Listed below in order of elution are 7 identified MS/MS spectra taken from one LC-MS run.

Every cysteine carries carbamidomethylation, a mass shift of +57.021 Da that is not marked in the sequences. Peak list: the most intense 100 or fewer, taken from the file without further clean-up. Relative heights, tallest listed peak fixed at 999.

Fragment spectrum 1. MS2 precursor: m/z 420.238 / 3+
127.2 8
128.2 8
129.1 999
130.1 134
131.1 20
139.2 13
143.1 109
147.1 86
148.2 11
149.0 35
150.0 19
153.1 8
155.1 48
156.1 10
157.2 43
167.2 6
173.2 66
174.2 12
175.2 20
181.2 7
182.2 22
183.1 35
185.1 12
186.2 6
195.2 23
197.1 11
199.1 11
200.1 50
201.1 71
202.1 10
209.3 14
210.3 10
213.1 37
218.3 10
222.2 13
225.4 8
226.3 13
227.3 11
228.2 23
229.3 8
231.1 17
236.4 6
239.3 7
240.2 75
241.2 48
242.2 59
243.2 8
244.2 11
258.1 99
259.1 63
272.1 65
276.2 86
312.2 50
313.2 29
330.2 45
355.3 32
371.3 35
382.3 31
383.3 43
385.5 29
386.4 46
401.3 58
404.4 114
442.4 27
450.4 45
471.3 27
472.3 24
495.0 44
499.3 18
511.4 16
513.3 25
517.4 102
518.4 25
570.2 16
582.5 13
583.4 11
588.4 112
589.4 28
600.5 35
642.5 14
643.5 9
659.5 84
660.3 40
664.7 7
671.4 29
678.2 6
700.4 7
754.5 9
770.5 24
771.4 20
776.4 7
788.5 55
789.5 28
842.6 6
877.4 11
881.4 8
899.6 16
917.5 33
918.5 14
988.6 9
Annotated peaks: 147.1 y1 +K, 276.2 y2 +E, 404.4 y3 +K, 517.4 y4 +L, 588.4 y5 +A, 659.5 y6 +A, 788.5 y7 +E, 917.5 y8 +E, 495.0 y9++ +A, 200.1 b2 +AK, 471.3 b5 +AAE, 600.5 b6 +E, 671.4 b7 +A, 129.1 y1-H2O, 258.1 y2-H2O, 182.2 b2-H2O, 183.1 b2-NH3, 518.4 y4 iso1, 589.4 y5 iso1, 660.3 y6 iso1, 789.5 y7 iso1, 918.5 y8 iso1
Top candidate: AKAAEEAALKEK [0.99]
Monoisotopic mass: 1257.6929 Da
Share of listed intensity explained: 52%

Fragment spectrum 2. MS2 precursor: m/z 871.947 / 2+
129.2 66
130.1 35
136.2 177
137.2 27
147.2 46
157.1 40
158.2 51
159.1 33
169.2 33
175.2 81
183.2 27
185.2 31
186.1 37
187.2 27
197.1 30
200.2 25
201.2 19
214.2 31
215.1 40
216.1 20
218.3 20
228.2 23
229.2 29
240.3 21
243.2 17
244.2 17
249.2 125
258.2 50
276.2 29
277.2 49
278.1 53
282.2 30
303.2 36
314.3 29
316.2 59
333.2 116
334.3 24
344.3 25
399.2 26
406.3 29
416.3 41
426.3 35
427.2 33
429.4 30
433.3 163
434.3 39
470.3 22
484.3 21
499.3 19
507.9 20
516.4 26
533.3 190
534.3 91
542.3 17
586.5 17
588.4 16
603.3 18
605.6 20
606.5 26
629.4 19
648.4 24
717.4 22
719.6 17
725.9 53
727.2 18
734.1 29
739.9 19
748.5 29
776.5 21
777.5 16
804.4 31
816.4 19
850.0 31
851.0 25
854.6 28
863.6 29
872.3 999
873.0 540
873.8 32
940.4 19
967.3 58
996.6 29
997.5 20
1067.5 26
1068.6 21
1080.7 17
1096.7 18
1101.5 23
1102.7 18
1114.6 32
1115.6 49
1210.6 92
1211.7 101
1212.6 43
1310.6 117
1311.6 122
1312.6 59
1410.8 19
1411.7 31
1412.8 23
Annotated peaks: 175.2 y1 +R, 333.2 y3 +TG, 533.3 y5 +AE, 648.4 y6 +D, 804.4 y8 +GV, 967.3 y9 +Y, 484.3 y9++, 1114.6 y10 +F, 1310.6 y12 +PV, 734.1 y13++ +R, 277.2 b2 +LY, 433.3 b3 +R, 629.4 b5 +PV, 776.5 b6 +F, 996.6 b8 +YG, 1210.6 b10 +VD, 1410.8 b12 +AE, 157.1 y1-H2O, 158.2 y1-NH3, 215.1 y2-NH3, 316.2 y3-NH3, 416.3 b3-NH3, 249.2 a2, 748.5 a6, 136.2 imm. Y, 434.3 b3 iso1, 534.3 y5 iso1, 997.5 b8 iso1, 1311.6 y12 iso1
Top candidate: LYRPVFYGVDAETGR [0.99]
Monoisotopic mass: 1741.8788 Da
Share of listed intensity explained: 35%

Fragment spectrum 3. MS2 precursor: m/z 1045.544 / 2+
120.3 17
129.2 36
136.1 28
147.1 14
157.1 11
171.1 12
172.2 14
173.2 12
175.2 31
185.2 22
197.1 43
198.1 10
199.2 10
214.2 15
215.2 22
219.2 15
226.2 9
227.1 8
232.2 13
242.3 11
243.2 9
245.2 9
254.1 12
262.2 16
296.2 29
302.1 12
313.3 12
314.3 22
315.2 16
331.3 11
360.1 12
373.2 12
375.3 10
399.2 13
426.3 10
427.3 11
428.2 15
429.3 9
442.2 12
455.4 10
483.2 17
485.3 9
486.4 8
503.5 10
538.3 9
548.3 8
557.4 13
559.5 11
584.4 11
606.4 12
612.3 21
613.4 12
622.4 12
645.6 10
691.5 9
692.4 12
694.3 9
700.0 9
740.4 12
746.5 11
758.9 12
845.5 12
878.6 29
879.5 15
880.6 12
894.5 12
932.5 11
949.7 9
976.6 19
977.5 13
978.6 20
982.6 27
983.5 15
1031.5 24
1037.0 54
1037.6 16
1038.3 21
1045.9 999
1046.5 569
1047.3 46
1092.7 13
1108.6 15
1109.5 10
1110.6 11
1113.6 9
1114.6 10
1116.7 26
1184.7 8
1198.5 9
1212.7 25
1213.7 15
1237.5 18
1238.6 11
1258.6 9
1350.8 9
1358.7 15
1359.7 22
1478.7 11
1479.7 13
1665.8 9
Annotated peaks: 175.2 y1 +R, 232.2 y2 +G, 331.3 y3 +V, 606.4 y6 +GAF, 878.6 y9 +GQS, 1108.6 y11 +MV, 1237.5 y12 +E, 1350.8 y13 +L, 1478.7 y14 +Q, 214.2 b2 +GR, 313.3 b3 +V, 426.3 b4 +I, 483.2 b5 +G, 612.3 b6 +E, 740.4 b7 +Q, 982.6 b9 +LE, 1113.6 b10 +M, 557.4 b10++, 1212.7 b11 +V, 157.1 y1-H2O, 215.2 y2-NH3, 197.1 b2-NH3, 296.2 b3-NH3, 455.4 a5, 584.4 a6, 1184.7 a11, 1037.0 prec-H2O++, 120.3 imm. F, 879.5 y9 iso1, 983.5 b9 iso1, 1109.5 y11 iso1, 1213.7 b11 iso1, 1238.6 y12 iso1
Top candidate: GRVIGEQLEMVGQSGAFVGR [0.99]
Monoisotopic mass: 2089.0739 Da
Share of listed intensity explained: 19%

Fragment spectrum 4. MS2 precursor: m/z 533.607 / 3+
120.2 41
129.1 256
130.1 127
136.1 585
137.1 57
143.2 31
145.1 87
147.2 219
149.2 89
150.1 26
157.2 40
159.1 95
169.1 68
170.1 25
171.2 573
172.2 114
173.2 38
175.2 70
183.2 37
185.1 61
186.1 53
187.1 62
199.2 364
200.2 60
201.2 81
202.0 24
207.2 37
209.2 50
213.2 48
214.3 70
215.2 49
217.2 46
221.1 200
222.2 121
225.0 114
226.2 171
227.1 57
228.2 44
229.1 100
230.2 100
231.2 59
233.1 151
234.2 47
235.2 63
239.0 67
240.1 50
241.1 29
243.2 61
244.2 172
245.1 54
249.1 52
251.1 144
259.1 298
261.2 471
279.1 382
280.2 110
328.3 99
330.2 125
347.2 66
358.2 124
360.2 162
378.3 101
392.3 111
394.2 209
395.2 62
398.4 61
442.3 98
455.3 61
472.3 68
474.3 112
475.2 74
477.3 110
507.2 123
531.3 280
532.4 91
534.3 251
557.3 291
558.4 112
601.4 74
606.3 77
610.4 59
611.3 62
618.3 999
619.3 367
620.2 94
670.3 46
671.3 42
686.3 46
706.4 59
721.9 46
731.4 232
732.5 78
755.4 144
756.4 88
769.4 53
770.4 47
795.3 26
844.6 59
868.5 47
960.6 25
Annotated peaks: 147.2 y1 +K, 261.2 y2 +N, 360.2 y3 +V, 474.3 y4 +N, 531.3 y5 +G, 618.3 y6 +S, 731.4 y7 +I, 844.6 y8 +L, 199.2 b2 +VV, 477.3 b4 +YD, 755.4 b6 +YD, 868.5 b7 +L, 129.1 y1-H2O, 243.2 y2-H2O, 244.2 y2-NH3, 601.4 y6-NH3, 171.2 a2, 136.1 imm. Y, 532.4 y5 iso1, 732.5 y7 iso1, 756.4 b6 iso1
Top candidate: VVYDYDLISGNVNK [0.99]
Monoisotopic mass: 1597.7988 Da
Share of listed intensity explained: 42%

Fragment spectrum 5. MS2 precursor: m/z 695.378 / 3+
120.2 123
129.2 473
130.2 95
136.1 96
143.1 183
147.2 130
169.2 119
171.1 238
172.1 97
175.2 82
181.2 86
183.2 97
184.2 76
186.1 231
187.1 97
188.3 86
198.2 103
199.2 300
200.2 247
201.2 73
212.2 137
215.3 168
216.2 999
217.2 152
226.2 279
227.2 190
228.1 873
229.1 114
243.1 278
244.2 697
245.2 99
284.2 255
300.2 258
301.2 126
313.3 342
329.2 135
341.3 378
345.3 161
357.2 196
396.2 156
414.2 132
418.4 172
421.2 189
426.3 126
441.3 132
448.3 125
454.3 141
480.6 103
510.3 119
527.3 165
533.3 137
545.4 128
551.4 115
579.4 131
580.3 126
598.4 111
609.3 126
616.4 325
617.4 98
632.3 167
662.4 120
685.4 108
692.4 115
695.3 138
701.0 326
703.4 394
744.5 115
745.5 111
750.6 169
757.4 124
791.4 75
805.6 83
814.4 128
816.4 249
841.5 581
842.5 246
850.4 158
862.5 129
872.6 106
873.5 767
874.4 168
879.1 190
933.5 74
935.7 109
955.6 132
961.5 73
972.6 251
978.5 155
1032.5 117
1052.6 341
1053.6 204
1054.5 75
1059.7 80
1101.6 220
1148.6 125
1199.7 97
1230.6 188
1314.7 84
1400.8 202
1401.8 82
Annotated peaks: 147.2 y1 +K, 244.2 y2 +P, 345.3 y3 +T, 616.4 y6 +GLT, 744.5 y7 +Q, 841.5 y8 +P, 955.6 y9 +N, 1052.6 y10 +P, 527.3 y10++, 1199.7 y11 +F, 1314.7 y12 +D, 750.6 y14++ +GK, 872.6 y16++ +LM, 228.1 b3 +GGL, 341.3 b4 +I, 454.3 b5 +L, 1032.5 b10, 129.2 y1-H2O, 226.2 y2-H2O, 598.4 y6-H2O, 313.3 a4, 426.3 a5, 120.2 imm. F, 617.4 y6 iso1, 842.5 y8 iso1, 1053.6 y10 iso1
Top candidate: GGLILMGKDFPNPQGLTTPK [0.99]
Monoisotopic mass: 2083.1136 Da
Share of listed intensity explained: 35%

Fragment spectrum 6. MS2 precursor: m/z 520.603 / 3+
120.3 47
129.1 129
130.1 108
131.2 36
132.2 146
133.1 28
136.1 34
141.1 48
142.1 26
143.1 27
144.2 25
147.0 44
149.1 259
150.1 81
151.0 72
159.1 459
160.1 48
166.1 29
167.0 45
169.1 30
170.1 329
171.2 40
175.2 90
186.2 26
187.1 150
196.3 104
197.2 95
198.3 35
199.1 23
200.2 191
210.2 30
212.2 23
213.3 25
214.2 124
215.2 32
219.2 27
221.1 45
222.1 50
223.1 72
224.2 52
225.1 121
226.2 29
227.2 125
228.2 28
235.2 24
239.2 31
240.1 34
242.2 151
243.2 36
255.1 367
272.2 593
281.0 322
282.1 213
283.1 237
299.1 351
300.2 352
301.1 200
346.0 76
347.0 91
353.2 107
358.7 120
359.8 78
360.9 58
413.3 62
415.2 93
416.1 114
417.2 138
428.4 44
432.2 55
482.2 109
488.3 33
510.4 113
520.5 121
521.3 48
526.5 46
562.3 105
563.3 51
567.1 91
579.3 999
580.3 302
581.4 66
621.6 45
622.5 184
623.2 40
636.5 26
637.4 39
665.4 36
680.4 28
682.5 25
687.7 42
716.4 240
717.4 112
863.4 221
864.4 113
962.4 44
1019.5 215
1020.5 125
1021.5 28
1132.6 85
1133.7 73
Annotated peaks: 175.2 y1 +R, 482.2 y3 +FC, 579.3 y4 +P, 716.4 y5 +H, 358.7 y5++, 863.4 y6 +F, 432.2 y6++, 962.4 y7 +V, 1019.5 y8 +G, 510.4 y8++, 1132.6 y9 +L, 567.1 y9++, 300.2 b2 +WI, 428.4 b3 +Q, 562.3 y4-NH3, 680.4 b6-NH3, 272.2 a2, 120.3 imm. F, 159.1 imm. W, 563.3 y4-NH3 iso1, 580.3 y4 iso1, 717.4 y5 iso1, 864.4 y6 iso1, 1020.5 y8 iso1, 1133.7 y9 iso1
Top candidate: WIQLGVFHPFCR [0.99]
Monoisotopic mass: 1558.7867 Da
Share of listed intensity explained: 42%

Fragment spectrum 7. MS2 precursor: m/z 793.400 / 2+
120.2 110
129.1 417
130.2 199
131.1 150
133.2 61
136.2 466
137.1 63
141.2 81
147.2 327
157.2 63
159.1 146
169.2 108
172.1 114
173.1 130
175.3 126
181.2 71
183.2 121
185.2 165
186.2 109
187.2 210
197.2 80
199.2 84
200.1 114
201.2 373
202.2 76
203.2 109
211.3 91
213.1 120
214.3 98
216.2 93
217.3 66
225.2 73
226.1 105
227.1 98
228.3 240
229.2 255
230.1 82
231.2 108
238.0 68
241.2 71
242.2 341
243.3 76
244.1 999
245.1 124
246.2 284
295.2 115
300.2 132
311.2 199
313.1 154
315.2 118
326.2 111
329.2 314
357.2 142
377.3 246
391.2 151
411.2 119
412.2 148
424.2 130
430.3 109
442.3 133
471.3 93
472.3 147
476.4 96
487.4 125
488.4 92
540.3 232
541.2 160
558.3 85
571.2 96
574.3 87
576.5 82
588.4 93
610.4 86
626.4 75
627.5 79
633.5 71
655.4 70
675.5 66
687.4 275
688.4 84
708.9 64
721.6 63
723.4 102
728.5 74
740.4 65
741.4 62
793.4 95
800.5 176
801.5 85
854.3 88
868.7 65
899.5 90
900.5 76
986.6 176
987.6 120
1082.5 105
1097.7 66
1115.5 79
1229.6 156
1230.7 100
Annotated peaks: 147.2 y1 +K, 391.2 y3 +MI, 800.5 y6 +VFY, 899.5 y7 +V, 986.6 y8 +S, 1229.6 y10 +DQ, 129.1 b2 +AG, 244.1 b3 +D, 357.2 b4 +I, 472.3 b5 +D, 687.4 b7 +QS, 242.2 y2-H2O, 1097.7 y9-NH3, 226.1 b3-H2O, 216.2 a3, 329.2 a4, 120.2 imm. F, 136.2 imm. Y, 688.4 b7 iso1, 801.5 y6 iso1, 987.6 y8 iso1, 1230.7 y10 iso1
Top candidate: AGDIDQSVVFYMIK [0.99]
Monoisotopic mass: 1584.7858 Da
Share of listed intensity explained: 36%

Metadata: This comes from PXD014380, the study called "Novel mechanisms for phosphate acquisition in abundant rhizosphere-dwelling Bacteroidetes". The sample is from Flavobacterium sp. 316. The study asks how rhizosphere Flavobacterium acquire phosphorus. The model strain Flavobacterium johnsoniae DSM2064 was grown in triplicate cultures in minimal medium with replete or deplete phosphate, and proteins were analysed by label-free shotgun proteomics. Cultures in Minimal A medium (glucose) with 1.4 mM or 50 µM KH2PO4, harvested mid-exponential (~18 h); tryptic peptides, nanoLC reversed phase C18 (PepMap), Orbitrap Fusion, HCD with ion trap MS2, label-free quantification (MaxQuant). The sample: strain: DSM2064 (UW101); treatment: phosphate replete; dose: 1.4 mM KH2PO4; medium: Minimal A medium with glucose. The protease here was trypsin. Acquired on Orbitrap Fusion ETD. The fragment scans are low resolution (about ±0.5 m/z).